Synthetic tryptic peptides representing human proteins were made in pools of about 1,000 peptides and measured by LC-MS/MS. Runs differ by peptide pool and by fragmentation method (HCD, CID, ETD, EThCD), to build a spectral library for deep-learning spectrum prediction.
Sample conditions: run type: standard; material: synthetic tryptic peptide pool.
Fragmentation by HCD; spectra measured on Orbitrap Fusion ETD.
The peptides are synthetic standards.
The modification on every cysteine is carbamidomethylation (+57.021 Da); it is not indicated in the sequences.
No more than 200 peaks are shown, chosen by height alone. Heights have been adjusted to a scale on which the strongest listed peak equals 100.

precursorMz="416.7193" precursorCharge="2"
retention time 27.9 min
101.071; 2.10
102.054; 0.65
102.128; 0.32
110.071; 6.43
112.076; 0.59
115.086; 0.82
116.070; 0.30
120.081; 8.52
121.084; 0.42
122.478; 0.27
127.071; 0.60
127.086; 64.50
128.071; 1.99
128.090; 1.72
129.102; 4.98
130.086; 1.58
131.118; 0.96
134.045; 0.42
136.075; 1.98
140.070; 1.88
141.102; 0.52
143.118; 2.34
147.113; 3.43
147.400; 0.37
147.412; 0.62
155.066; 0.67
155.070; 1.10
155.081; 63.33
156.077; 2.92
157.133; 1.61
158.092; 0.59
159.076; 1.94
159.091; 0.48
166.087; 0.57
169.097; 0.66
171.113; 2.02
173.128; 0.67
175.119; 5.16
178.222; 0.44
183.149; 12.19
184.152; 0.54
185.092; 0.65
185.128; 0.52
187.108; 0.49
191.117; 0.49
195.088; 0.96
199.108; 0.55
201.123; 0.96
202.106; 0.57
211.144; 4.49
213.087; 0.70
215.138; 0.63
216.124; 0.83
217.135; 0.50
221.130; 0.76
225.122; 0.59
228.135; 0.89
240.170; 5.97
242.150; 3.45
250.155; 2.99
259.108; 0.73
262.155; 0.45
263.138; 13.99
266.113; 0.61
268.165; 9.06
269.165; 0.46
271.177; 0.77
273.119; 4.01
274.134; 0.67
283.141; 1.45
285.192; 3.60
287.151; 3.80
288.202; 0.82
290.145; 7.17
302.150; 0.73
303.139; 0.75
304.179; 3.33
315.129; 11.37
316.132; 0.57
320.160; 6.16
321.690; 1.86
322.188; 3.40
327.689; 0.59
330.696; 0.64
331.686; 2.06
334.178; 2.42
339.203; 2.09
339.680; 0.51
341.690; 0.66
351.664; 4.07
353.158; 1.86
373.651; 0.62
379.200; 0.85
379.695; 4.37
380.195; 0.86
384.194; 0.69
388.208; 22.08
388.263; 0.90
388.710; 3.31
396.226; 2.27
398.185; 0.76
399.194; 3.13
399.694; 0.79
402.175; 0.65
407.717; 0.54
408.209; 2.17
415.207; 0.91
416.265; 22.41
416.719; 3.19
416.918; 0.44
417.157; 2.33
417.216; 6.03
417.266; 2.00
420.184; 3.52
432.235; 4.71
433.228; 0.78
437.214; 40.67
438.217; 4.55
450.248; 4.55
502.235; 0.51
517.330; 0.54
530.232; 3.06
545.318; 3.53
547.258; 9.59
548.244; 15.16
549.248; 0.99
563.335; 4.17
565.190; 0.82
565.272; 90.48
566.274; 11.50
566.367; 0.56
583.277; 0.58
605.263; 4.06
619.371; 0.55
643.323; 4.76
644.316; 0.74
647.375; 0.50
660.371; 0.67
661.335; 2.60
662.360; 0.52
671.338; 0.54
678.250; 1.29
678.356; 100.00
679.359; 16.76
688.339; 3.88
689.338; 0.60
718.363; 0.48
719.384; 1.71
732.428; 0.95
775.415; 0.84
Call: GPLQFRD
Probability correct: 0.99
Modifications: none | Molecular formula: C37H57N11O11 | Calculated mass: 831.4239 Da | Precursor mass error: +0.2 ppm | Intensity explained: 73% | Bond coverage: 6 of 6 | Observed mass: 831.424 Da | Specificity: one end was not made by the enzyme
Fragment matches: y5 at 678.356; y4 at 565.272; a2 at 127.086; b2 at 155.081; y3 at 437.214; y6(2+) at 388.208; y5 13C at 679.359; y4-NH3 at 548.244; PL-CO internal at 183.149; y4 13C at 566.274; y4-H2O at 547.258; b3 at 268.165; Imm-F at 120.081; y2 at 290.145; a3 at 240.170; QFR internal at 432.235; y3 13C at 438.217; PL internal at 211.144; y6-NH3(2+) at 379.695; y2-NH3 at 273.119; LQFR internal at 545.318; y3-NH3 at 420.184; LQ internal at 242.150; FR internal at 304.179; y6(2+) 13C at 388.710; precursor(2+) at 416.719; b3-H2O at 250.155; y5-NH3 at 661.335; b4 at 396.226; precursor-NH3(2+) at 408.209; Imm-Q at 101.071; PLQ internal at 339.203; a2 13C at 128.090; y4(2+) at 283.141; y4-NH3 13C at 549.248; y6-NH3(2+) 13C at 380.195; b4-NH3 at 379.200; y6 at 775.415; y4-H2O(2+) at 274.134; b6-NH3(2+) at 341.690; PL-CO internal 13C at 184.152; precursor-H2O(2+) at 407.717; y5(2+) at 339.680; b3 13C at 269.165; y1 at 134.045; Imm-F 13C at 121.084